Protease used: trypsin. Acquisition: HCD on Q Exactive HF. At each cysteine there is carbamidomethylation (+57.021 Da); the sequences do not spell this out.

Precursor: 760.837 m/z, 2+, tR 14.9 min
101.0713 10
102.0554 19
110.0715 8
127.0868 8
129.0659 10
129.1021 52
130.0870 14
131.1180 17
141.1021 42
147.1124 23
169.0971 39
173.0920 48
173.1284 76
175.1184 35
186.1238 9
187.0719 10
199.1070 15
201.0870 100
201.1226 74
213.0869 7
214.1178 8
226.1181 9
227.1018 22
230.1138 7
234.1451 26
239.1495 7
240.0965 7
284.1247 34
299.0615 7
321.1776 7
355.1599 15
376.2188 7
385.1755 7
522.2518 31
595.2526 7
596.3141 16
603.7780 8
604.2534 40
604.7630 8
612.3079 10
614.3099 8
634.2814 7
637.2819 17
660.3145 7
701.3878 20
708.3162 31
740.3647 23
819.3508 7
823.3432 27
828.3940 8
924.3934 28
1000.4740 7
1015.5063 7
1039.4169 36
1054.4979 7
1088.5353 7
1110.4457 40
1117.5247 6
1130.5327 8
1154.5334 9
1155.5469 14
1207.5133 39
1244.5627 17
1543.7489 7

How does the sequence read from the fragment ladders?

Taking the precursor at m/z 760.837 with its charge of 2+, we get a neutral mass of 1519.659 Da.

y ladder as read from the C-terminus, with water plus a proton (19.018) as the base:
y1 147.1124: +128.0946 = K
y2 234.1451: +87.0327 = S
y3 321.1776: +87.0325 = S
y5 522.2518: +201.0742 = perhaps N + S (order unknown)
y6 637.2819: +115.0301 = D
y7 708.3162: +71.0343 = A
y8 823.3432: +115.0270 = D
y9 924.3934: +101.0502 = T
y10 1039.4169: +115.0235 = D
y11 1110.4457: +71.0288 = A
y12 1207.5133: +97.0676 = P
Last y ion to whole peptide (MH+): 313.15 = an unresolved gap

The steps fix <313.15>PADTDAD<201.0742>SSK, where a mass stands for residues that they leave open.

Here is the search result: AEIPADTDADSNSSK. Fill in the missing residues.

313.15: AEI, 313.164 by calculation
201.0742: SN, 201.075 by calculation
Whole peptide: calculated 1519.664 Da, measured 1519.659.

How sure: 0.99
Peak annotations:
| m/z | ion |
|---|---|
| 147.1124 | y1 |
| 234.1451 | y2 |
| 321.1776 | y3 |
| 522.2518 | y5 |
| 637.2819 | y6 |
| 708.3162 | y7 |
| 823.3432 | y8 |
| 924.3934 | y9 |
| 1039.4169 | y10 |
| 1110.4457 | y11 |
| 1207.5133 | y12 |
| 604.2534 | y12++ |
| 201.0870 | b2 |
| 129.1021 | y1-H2O |
| 130.0870 | y1-NH3 |
| 595.2526 | y12-H2O++ |
| 173.0920 | a2 |
| 141.1021 | internal PA-CO |
| 169.0971 | internal PA |
| 187.0719 | internal AD |
| 284.1247 | internal PAD |
| 102.0554 | Imm-E |